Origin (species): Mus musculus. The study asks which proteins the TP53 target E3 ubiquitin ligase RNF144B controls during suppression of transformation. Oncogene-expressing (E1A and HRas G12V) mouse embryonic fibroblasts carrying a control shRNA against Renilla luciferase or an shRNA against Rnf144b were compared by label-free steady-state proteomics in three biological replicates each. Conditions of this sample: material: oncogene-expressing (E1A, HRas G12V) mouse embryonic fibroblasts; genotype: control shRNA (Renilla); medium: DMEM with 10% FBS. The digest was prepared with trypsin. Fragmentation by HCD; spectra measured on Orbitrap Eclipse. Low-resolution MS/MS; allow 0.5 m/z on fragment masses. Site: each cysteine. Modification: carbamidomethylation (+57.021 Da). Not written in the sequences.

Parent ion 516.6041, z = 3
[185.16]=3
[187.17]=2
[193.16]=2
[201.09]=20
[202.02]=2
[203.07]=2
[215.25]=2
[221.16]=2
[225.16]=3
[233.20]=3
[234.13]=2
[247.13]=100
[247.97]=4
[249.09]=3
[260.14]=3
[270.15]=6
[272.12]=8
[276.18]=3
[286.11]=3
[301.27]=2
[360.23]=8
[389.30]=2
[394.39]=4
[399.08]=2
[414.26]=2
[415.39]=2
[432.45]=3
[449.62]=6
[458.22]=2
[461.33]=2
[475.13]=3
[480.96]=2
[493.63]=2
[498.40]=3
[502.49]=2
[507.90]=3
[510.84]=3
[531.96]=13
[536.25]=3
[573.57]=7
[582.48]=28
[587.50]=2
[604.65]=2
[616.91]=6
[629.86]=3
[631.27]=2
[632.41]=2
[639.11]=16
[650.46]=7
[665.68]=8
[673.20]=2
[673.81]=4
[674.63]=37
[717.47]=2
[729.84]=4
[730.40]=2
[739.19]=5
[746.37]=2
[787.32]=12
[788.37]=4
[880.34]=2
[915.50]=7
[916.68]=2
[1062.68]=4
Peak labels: 639.11 y(11)(2+), 272.12 b(3), 915.50 b(9), 185.16 b(2), 916.68 b(9)+i
Proposed sequence: ALSVSELQSACRAR 90%
PTMs: only the fixed ones
Theoretical neutral mass: 1546.7886 Da
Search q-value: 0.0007
From protein: LETM1 domain-containing protein LETM2, mitochondrial (Letm2, Q7TNU7)
Measured neutral mass: 1546.790 Da
Order not fixed by the main ion series: A1-L2, V4-S9, A10-R14